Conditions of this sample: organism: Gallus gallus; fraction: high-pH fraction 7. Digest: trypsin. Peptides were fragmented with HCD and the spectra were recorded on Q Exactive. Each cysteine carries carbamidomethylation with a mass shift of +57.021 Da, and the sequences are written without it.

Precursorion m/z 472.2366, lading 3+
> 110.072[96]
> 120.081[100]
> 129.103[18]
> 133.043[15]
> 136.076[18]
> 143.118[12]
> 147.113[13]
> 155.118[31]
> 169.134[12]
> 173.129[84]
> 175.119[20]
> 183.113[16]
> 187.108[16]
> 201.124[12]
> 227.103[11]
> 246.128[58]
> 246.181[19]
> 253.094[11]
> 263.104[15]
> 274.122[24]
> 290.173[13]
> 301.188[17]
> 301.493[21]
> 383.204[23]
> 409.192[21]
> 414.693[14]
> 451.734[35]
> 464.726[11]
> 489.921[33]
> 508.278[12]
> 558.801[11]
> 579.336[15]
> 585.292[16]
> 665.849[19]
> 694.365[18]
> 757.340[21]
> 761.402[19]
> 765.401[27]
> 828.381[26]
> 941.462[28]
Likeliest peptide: SICILAGDHCLR
How sure: 99%
Error: +1.6 ppm
Share of listed intensity explained: 35%
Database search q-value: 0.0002
Order taken from the database: S1-I2, C3-I4, G7-D8, H9-L11
Fragment ions:
- immonium H, 110.072
- immonium C(cam), 133.043
- a2, 173.129
- y1, 175.119
- b2-18, 183.113
- b2, 201.124
- y7^2, 414.693
- y4, 585.292
- y6, 757.340
- y7, 828.381
- y8, 941.462